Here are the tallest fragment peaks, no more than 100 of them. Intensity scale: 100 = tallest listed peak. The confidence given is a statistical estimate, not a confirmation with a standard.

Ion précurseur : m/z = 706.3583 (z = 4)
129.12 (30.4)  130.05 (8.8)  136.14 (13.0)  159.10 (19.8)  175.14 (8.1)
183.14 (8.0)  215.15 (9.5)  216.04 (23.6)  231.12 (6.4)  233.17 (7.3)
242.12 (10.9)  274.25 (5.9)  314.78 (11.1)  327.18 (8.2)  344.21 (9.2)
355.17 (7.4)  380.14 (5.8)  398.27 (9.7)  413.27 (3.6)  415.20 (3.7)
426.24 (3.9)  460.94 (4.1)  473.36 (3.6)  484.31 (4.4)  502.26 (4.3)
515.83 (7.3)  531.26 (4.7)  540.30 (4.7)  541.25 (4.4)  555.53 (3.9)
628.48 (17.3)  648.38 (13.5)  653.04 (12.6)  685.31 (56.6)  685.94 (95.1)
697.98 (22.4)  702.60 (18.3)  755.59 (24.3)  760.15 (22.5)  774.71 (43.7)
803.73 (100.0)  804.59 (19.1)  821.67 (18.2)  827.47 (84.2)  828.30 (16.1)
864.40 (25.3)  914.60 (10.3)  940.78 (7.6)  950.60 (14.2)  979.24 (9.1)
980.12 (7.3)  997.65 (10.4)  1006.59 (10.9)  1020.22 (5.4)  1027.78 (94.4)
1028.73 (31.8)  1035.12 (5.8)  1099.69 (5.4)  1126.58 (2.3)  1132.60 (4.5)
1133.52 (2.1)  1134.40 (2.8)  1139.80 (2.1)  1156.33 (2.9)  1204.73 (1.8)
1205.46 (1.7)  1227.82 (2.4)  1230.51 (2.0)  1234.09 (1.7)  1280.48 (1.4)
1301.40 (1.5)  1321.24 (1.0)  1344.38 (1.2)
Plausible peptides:
1. GASQASGPLPGPHFPLTGRGEVWGAGYR, 98%
Theoretical neutral mass: 2821.4048 Da
Error: -0.3 ppm
Explained intensity: 56%
Bonds covered: 12 of 27
Protein: Thyroid receptor-interacting protein 6 (Trip6, Q9Z1Y4)
Protein positions: 191-218
Precursor neutral mass: 2821.404 Da
Order taken from the database: G1-A2, P8-L9, P12-F14, P15-V22, W23-Y27
Ions assigned: y1 175.14, y6^2 355.17, y14^2 760.15, y17^2 950.60, y18^2 979.24, y19^2 1027.78, y19^3 685.31, y21^3 755.59, y22^3 774.71, y23^3 803.73, y24^3 827.47, b2 129.12, b3 216.04, b4 344.21, b5 415.20, b6 502.26, b14^2 653.04, b4-NH3 327.18, b5-NH3 398.27, b6-H2O 484.31, a7 531.26, imm Y 136.14, imm W 159.10

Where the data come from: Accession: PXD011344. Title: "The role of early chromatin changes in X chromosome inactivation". This sample is of Mus musculus origin. Recorded for this sample: strain: TX1072 female embryonic stem cell line or derived clone; material: embryonic stem cell nuclear extract; extract: anti-FLAG immunoprecipitation, on-bead digest. Digestion: trypsin. Setup: Orbitrap Fusion, HCD. Low-resolution MS/MS; allow 0.5 m/z on fragment masses.